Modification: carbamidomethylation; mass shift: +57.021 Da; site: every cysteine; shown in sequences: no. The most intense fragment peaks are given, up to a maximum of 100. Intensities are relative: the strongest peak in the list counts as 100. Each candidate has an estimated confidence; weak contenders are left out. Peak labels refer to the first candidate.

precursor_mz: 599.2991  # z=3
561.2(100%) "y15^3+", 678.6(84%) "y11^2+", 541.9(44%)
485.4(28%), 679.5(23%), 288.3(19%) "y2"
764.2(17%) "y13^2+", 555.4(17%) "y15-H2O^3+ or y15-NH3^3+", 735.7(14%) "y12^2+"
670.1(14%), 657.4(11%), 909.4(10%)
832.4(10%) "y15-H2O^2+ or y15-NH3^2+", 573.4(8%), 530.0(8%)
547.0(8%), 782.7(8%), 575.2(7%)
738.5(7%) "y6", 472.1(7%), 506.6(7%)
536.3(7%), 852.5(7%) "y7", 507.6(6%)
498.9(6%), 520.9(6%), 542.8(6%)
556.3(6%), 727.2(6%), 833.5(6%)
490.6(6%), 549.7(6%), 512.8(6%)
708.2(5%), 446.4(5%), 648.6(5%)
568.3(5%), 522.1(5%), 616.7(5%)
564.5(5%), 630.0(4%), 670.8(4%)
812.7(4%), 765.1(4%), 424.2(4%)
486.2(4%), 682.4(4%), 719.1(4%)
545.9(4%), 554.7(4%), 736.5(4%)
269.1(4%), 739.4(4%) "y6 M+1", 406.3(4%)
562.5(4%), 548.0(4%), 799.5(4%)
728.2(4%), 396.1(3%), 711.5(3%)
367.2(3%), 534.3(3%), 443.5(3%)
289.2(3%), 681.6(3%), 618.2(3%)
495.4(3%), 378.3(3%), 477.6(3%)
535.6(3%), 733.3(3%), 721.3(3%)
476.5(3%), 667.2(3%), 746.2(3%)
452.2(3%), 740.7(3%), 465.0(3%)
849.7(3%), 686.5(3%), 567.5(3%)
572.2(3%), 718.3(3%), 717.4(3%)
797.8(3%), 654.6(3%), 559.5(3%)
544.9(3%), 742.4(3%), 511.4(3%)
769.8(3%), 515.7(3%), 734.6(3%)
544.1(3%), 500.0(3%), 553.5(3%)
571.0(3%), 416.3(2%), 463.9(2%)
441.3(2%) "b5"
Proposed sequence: DGPGNPLRHNYEGTLR
Probability correct: 99%
Mods: none | Molecular formula: C76H118N26O25 | Theoretical neutral mass: 1794.8761 Da | Matched intensity: 37% | Bond coverage: 7 of 15 | From protein: Ubiquitin carboxyl-terminal hydrolase 7 (USP7, F1RKZ6) | Protein positions: 854-869 | Observed mass: 1794.875 Da | Stretches of unproven order: G2-P3, P6-H9, Y11-T14, L15-R16

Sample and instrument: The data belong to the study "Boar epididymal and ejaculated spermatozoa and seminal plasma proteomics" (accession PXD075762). Origin (species): Sus scrofa domesticus. The sample: strain: Pietrain; material: ejaculated spermatozoa; health: mature fertile; fraction: gel band 3; extract: SDS extraction, SDS-PAGE in-gel tryptic digest. Cleavage enzyme: trypsin. These are CID spectra acquired on LTQ Orbitrap Velos. Low-resolution MS/MS; allow 0.5 m/z on fragment masses.